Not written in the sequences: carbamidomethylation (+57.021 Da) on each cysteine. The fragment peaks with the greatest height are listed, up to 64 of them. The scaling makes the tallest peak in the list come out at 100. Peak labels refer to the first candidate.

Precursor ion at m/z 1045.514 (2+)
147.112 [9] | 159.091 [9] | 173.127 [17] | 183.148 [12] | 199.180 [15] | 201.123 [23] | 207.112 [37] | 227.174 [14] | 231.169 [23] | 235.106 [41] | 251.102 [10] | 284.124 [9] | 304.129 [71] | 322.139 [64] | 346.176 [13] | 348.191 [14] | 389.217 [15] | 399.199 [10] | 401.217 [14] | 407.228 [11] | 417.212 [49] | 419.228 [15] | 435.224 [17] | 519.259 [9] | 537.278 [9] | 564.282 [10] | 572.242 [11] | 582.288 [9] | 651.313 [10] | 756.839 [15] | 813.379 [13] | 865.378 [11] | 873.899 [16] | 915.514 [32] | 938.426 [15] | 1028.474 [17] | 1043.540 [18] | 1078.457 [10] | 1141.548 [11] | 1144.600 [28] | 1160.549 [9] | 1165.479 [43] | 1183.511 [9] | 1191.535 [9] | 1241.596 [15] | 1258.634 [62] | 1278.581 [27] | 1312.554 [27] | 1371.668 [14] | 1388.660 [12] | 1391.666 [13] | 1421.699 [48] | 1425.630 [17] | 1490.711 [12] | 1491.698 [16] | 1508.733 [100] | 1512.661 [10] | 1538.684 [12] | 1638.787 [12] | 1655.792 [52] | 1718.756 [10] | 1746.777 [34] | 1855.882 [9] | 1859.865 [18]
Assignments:
231.169  y2 +LV
1043.540  y9
1144.600  y10 +T
1258.634  y11 +N
1421.699  y12 +Y
1508.733  y13 +S
1655.792  y14 +F
1855.882  y16 +SL
235.106  b2 +AY
322.139  b3 +S
435.224  b4 +L
582.288  b5 +F
1388.660  b12
1746.777  b15 +DNE
873.899  b15^2
1859.865  b16 +L
1241.596  y11-NH3
1490.711  y13-H2O
1491.698  y13-NH3
1638.787  y14-NH3
304.129  b3-H2O
417.212  b4-H2O
564.282  b5-H2O
651.313  b6-H2O
865.378  b15-NH3^2
207.112  a2
407.228  a4
173.127  SL-CO internal
199.180  LL-CO internal
201.123  SL internal
227.174  LL internal
251.102  YS internal
348.191  SLF internal
Possible identities:
1. AYSLFSYNTQGRDNELLV (prob. 99%)
Elemental formula: C93H140N24O31 | Matched intensity: 67% | Backbone bonds with an ion: 11 of 17 | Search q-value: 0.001 | Precursor neutral mass: 2089.013 Da

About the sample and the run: Species of origin: Homo sapiens. Conditions of this sample: material: healthy skin; clinical group: healthy volunteer. Proteins were subjected to digestion with trypsin. Fragmentation was carried out by HCD, with Q Exactive as the instrument.